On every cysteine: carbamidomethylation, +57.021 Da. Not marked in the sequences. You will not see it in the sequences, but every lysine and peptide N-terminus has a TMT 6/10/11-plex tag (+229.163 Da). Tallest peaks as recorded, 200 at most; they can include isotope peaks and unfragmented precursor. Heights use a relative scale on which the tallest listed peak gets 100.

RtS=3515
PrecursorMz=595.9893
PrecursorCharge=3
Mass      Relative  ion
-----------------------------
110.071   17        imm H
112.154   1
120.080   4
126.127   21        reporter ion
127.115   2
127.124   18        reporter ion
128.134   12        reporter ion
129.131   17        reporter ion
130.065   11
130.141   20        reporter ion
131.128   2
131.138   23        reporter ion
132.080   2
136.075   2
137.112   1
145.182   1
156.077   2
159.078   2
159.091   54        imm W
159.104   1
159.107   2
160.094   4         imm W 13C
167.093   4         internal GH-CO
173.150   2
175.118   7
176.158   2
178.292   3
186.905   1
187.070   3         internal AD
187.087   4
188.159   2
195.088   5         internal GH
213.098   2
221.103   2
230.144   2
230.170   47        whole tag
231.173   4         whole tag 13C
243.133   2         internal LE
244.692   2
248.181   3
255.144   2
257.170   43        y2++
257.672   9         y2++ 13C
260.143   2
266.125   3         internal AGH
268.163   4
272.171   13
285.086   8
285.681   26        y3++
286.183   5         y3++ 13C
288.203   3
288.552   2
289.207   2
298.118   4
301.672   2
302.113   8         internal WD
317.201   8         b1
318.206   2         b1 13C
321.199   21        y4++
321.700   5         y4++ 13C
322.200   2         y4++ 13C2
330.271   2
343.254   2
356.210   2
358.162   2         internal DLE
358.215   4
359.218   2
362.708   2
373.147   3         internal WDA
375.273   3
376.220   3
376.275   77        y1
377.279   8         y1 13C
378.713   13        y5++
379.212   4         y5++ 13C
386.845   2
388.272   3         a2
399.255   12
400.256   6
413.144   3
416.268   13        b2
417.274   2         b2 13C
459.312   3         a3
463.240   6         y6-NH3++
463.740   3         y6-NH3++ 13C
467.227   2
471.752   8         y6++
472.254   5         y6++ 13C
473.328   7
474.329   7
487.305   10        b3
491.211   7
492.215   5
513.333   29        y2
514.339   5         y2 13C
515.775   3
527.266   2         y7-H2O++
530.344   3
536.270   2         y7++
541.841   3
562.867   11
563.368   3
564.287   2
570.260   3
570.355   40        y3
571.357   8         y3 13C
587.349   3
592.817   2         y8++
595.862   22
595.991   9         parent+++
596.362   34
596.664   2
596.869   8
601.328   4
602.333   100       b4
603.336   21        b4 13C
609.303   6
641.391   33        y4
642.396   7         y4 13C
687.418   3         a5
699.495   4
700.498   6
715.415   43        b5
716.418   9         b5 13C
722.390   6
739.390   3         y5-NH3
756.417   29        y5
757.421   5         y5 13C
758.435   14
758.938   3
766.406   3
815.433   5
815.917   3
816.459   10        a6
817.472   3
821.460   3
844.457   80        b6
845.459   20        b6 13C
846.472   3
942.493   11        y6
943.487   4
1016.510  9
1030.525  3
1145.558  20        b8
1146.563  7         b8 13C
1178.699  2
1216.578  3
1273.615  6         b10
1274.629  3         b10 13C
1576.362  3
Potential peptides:
  SVADLEWDAGHK - 99%
Molecular formula: C74[13C]8H126N18[15N]2O24
Calculated mass: 1784.9463 Da
Precursor error: -0.1 ppm
Backbone bonds with an ion: 11 of 11
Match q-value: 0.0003
Observed mass: 1784.946 Da
Order not shown by the fragments: none

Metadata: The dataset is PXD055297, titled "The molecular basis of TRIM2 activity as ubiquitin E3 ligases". Species listed for the study: Homo sapiens and Mus musculus. Conditions of this sample: method: TMT isobaric labelling, high pH reversed-phase fractionation, nanoLC-MS/MS DDA; fraction: fraction 11. The protease here was trypsin. For these spectra the fragmentation method was HCD.